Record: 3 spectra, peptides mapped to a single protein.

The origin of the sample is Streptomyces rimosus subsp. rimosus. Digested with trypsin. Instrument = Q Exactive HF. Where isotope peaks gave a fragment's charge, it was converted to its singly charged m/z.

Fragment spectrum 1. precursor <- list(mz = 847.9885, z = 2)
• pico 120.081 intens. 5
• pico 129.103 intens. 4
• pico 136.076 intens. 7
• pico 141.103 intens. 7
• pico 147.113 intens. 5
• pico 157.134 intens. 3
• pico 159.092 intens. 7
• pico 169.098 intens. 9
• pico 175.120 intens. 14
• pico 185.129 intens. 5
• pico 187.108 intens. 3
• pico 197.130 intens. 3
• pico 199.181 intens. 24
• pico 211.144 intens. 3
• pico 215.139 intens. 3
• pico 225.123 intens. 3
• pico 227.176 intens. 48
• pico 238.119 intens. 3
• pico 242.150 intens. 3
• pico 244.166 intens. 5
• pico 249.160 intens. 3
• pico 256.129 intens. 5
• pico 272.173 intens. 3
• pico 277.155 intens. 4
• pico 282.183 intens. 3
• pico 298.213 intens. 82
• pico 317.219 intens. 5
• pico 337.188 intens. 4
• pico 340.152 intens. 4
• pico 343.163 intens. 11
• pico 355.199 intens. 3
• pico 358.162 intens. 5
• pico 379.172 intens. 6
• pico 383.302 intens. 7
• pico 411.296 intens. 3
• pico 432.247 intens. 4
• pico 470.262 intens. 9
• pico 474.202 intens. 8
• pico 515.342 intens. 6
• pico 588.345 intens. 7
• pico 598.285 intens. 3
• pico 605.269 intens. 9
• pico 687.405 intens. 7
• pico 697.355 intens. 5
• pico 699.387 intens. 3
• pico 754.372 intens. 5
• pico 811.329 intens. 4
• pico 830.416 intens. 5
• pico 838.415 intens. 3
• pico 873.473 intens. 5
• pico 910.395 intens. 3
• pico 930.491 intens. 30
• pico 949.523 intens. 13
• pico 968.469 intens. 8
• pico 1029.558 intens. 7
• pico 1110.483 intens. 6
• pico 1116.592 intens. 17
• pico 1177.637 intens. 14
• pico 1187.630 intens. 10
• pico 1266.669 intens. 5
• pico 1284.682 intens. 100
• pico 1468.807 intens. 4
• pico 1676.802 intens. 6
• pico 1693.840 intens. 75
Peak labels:
1284.682	y14
298.213	b3
227.176	b2
930.491	y10
199.181	a2
1116.592	y12
343.163	int. VGGE
1187.630	y13
169.098	int. PA
687.405	y7
1029.558	y11
141.103	int. PA-CO
383.302	a4
185.129	int. IA
873.473	y9
317.219	y3
256.129	int. PAS
147.113	y1
1266.669	y14-H2O
1468.807	y16
432.247	y4
129.103	y1-H2O
157.134	int. IA-CO
411.296	b4
238.119	int. PAS-H2O
355.199	int. PASV
699.387	y15++
187.108	int. SV
282.183	int. ALP
211.144	int. LP
Leading candidate: IIALPASVGGEVGVDGIK 99%

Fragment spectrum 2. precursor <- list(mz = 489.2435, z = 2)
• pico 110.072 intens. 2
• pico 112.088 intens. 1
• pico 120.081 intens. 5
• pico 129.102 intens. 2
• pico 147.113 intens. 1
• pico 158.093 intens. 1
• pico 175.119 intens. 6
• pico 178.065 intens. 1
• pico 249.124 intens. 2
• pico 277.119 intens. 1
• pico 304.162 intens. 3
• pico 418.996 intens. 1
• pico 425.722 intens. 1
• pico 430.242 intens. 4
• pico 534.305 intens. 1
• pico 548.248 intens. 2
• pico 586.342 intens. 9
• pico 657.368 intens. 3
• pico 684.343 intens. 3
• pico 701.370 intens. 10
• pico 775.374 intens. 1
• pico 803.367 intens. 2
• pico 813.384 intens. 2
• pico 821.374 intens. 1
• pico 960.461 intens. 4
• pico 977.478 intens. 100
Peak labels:
977.478	precursor
701.370	y6
586.342	y5
175.119	y1
120.081	imm. F
430.242	y4
684.343	y6-NH3
803.367	b7
249.124	a2
813.384	y7-NH3
548.248	b4
775.374	a7
277.119	b2
112.088	imm. R-NH3
158.093	y1-NH3
Leading candidate: FEDRPSAR 99%

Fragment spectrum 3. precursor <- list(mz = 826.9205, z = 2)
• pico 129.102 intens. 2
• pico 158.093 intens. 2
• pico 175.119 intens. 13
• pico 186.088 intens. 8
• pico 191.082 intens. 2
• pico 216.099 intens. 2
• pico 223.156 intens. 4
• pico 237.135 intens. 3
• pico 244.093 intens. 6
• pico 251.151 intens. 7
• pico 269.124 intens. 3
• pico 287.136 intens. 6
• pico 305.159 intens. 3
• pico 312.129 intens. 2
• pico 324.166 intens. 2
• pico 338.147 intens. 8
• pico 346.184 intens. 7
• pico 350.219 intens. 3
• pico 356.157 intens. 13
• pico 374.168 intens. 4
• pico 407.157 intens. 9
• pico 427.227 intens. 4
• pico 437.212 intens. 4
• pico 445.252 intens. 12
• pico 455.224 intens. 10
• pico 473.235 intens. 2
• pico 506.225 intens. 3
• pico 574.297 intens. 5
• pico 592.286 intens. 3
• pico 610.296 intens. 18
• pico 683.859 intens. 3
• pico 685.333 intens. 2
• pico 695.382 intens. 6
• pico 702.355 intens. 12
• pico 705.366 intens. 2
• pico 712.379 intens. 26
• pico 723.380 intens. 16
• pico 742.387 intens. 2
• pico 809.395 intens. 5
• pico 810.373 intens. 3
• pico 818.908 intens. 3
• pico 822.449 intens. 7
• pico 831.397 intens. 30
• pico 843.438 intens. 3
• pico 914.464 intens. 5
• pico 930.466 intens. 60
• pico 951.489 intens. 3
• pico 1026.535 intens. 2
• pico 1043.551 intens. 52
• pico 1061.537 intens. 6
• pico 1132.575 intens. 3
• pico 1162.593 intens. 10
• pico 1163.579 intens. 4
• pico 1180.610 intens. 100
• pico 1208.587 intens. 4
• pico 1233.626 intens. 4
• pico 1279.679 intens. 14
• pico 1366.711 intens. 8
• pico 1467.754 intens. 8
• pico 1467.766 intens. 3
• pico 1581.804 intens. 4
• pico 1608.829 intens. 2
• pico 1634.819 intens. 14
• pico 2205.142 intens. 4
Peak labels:
1180.610	y10
930.466	y8
1043.551	y9
831.397	y7
610.296	b6
723.380	b7
1279.679	y11
175.119	y1
356.157	b4-H2O
445.252	y4
702.355	y6
1162.593	y10-H2O
455.224	b5-H2O
186.088	b2
1366.711	y12
1467.754	y13
251.151	int. HL
346.184	y3
822.449	b8
695.382	a7
287.136	b3
1061.537	b10-H2O
574.297	y5
1163.579	y10-NH3
1581.804	y14
374.168	b4
223.156	int. HL-CO
1208.587	b11
350.219	int. VHL
951.489	b9
683.859	y12++
592.286	b6-H2O
237.135	int. VH
269.124	b3-H2O
216.099	int. NT
158.093	a2
324.166	int. SVH
705.366	b7-H2O
685.333	y6-NH3
473.235	b5
Leading candidate: ANTSVHLVEQEVGNR 99%

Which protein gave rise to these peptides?
Alanine dehydrogenase (SRIMR7_20510, A0ABY3Z3Y4).

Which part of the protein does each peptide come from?
FEDRPSAR (56-63), IIALPASVGGEVGVDGIK (64-81), ANTSVHLVEQEVGNR (266-280).

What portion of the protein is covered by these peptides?
The peptides cover 41 of the 347 residues, i.e. 12%.